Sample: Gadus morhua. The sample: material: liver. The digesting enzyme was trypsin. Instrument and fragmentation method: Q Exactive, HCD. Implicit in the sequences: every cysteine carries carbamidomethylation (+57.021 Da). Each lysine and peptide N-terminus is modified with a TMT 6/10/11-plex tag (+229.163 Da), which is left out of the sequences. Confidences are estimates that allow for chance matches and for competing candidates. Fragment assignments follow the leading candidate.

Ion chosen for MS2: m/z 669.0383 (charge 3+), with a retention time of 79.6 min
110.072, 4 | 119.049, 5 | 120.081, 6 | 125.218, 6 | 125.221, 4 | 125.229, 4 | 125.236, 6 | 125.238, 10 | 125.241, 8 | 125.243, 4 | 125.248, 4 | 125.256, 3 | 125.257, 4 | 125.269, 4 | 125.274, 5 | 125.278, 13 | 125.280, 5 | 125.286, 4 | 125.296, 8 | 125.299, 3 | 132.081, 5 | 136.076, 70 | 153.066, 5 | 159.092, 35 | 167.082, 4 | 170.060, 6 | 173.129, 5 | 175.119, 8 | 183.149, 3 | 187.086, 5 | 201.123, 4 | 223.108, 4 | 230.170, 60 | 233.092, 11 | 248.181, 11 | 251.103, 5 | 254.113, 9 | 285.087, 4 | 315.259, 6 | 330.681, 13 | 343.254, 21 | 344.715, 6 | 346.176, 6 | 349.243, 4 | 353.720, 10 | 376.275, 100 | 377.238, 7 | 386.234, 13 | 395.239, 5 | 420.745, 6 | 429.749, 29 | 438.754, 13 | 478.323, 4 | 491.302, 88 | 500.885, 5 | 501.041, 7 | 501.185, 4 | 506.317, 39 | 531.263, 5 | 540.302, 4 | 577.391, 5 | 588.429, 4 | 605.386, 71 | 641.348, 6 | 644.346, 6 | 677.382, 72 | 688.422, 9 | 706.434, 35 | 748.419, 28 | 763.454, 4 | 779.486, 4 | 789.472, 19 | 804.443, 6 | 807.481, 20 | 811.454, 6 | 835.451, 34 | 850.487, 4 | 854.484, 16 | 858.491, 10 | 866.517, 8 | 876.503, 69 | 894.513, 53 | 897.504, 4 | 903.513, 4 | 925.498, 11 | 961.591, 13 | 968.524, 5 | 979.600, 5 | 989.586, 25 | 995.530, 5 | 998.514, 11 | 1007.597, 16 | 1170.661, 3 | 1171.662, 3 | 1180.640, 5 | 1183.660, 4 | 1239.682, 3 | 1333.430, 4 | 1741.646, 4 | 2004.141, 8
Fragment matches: 136.076 = Imm-Y | 159.092 = Imm-W | 173.129 = internal-VT-CO | 201.123 = internal-VT | 223.108 = internal-YS-CO | 230.170 = tag ion | 233.092 = internal-YS-H2O | 251.103 = internal-YS | 315.259 = a1 | 330.681 = y3-NH3^2 | 343.254 = b1 | 376.275 = y1 | 478.323 = a2 | 491.302 = y2 | 506.317 = b2 | 577.391 = a3 | 605.386 = b3 | 677.382 = y3 | 688.422 = b4-H2O | 706.434 = b4 | 748.419 = y4 | 779.486 = a5 | 789.472 = b5-H2O | 807.481 = b5 | 835.451 = y5 | 866.517 = a6 | 876.503 = b6-H2O | 894.513 = b6 | 979.600 = a7 | 989.586 = b7-H2O | 998.514 = y6 | 1007.597 = b7 | 1170.661 = b8 | 1171.662 = b8 isotope | 1239.682 = b9-H2O
Possible identities:
1. LYVTTSLYSAWDK, 0.99
Mods: only the fixed ones
Calculated monoisotopic mass: 2004.0974 Da
Precursor mass error: -2.1 ppm
Intensity explained: 70%
Bond coverage: 12 of 12
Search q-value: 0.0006
Observed mass: 2004.093 Da